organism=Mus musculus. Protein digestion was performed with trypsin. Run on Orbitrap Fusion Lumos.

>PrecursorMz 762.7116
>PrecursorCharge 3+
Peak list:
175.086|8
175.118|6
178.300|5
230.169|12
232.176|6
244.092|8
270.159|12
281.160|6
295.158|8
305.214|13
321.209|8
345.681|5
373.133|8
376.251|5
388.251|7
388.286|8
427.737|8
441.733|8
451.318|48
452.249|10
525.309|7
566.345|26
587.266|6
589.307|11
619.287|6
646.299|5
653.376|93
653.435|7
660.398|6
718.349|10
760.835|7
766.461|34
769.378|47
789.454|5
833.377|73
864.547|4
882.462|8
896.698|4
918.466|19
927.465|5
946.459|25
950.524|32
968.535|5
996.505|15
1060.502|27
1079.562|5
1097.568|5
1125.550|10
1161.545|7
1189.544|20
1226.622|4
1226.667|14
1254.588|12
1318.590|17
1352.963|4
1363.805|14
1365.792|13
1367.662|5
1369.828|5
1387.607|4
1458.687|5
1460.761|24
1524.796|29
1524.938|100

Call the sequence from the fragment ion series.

Taking the precursor at m/z 762.7116 with its charge of 3+, we get a neutral mass of 2285.113 Da.

Series: y; read from: C-terminus; start: water plus a proton (19.018):
y1 451.318: +432.300 = K(+304.21)
y2 566.345: +115.027 = D
y3 653.376: +87.031 = S
y4 766.461: +113.085 = L/I
y? 968.535: +202.074 = a mass that would fit A + M, or C + V, or D + S
y? 1097.568: +129.033 = E
y? 1226.622: +129.054 = E
Last y ion to whole peptide (MH+): 1059.50 = an unassigned stretch

b ladder, read from the N-terminal end, beginning with a proton (1.007):
b1 452.249: +451.242 = M(+15.99) with the terminal +304.21
b2 589.307: +137.058 = H
b3 718.349: +129.042 = E
b4 833.377: +115.028 = D
b5 946.459: +113.082 = L/I
b6 1060.502: +114.043 = N
b7 1189.544: +129.042 = E
b8 1318.590: +129.046 = E

Combined: [TMTpro]-M[Oxidation]HEDLNEE[202.074 Da]LSDK[TMTpro]. These steps give only the mass of each gap. Each L may be isoleucine.

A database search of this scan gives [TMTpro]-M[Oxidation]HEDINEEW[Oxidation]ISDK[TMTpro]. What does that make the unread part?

- W[Oxidation]: calculated 202.074, observed 202.074
The whole peptide comes to 2285.113 Da, against 2285.113 measured.

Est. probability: 0.90
Peak assignments: y3 (653.376), b4 (833.377), y1 (451.318), b4-CH4SO (769.378), y4 (766.461), y5-H2O (950.524), b6 (1060.502), y2 (566.345), b5 (946.459), b7 (1189.544), a5 (918.466), b8 (1318.590), b6-CH4SO (996.505), tag ion (305.214), b8-CH4SO (1254.588), b2 (589.307), b3 (718.349), b7-CH4SO (1125.550), b1 (452.249), internal NE (244.092), b5-CH4SO (882.462), b2 2+ (295.158), internal NEE (373.133), b2-CH4SO (525.309), a7 (1161.545), b9 2+ (760.835), y6-H2O (1079.562), y5 (968.535), y6 (1097.568), y7 (1226.622)